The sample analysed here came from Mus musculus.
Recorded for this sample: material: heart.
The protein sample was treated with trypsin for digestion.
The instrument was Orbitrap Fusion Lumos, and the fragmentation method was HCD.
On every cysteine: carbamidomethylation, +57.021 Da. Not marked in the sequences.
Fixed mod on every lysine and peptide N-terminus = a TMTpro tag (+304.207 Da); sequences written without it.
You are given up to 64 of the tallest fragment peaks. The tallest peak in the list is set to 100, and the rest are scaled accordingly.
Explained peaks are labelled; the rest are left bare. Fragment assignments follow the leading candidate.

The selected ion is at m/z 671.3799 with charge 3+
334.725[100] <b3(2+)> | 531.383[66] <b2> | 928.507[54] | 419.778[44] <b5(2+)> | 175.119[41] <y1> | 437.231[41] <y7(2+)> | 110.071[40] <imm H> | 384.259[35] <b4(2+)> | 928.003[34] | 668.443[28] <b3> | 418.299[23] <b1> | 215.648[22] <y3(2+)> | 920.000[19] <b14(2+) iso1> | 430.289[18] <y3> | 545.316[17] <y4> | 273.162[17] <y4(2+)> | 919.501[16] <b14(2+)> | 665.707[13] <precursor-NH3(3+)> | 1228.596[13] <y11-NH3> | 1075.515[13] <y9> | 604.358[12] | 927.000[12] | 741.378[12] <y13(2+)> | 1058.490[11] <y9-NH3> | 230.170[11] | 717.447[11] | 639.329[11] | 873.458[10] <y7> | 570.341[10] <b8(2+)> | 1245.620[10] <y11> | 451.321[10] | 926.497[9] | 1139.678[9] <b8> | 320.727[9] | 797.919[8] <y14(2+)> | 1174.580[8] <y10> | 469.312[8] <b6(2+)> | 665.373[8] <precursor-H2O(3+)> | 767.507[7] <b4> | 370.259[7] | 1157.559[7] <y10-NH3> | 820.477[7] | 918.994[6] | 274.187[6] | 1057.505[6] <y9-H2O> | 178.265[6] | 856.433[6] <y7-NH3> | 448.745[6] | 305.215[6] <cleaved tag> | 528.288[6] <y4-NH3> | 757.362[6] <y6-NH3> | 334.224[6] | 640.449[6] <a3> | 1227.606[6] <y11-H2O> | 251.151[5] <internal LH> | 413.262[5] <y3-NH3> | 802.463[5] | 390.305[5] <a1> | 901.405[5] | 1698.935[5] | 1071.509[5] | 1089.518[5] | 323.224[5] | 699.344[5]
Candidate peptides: {"LLHVAVSDVNDDVRR": "very high"}
PTMs: only the fixed ones; Calculated mass: 2011.1135 Da; Error: +2.2 ppm; Intensity explained: 74%; Bond coverage: 10 of 14; Order not fixed by the main ion series: S7-D8, V9-D11, V13-R14